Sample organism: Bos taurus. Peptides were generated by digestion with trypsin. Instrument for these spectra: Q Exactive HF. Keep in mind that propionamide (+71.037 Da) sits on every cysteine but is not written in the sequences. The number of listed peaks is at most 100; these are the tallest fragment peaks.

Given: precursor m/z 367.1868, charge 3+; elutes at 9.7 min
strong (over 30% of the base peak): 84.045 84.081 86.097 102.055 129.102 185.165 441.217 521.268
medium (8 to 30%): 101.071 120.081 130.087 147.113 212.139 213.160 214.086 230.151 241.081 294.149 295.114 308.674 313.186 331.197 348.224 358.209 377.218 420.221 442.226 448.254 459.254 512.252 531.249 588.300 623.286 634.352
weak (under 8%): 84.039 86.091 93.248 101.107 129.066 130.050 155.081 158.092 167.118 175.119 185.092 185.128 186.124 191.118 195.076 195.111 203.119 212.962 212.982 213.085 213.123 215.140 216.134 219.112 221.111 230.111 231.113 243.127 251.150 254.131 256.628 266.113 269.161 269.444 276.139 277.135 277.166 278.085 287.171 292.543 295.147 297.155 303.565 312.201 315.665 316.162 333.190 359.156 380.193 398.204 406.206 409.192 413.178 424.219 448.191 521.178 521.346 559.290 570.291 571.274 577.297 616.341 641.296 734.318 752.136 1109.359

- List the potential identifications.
  KTTQEAFM[Oxidation]K
Reliability: 99%
Close rivals: n/a

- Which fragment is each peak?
  Imm-E-H2O 84.045, Imm-K-NH3 84.081, Imm-Q 101.071, a1 101.107, Imm-E 102.055, Imm-F 120.081, y1-H2O 129.102, y1-NH3 130.087, y1 147.113, b2-H2O 212.139, b2-NH3 213.123, y3++ 221.111, b2 230.151, y4++ 256.628, y2-H2O 276.139, y2 294.149, b3-H2O 313.186, b3 331.197, internal-TQE 359.156, y3-CH4SO 377.218, y3 441.217, b4-NH3 442.226, y4-CH4SO 448.254, b4 459.254, y4 512.252, b5-H2O 570.291, b5-NH3 571.274, y5-CH4SO 577.297, b5 588.300, y5-H2O 623.286, y5 641.296
Probable co-eluting peptide: VLTSSAR (2+), giving y1 175.119, b2 213.160, y3 333.190, y4 420.221, y5 521.268, y6 634.352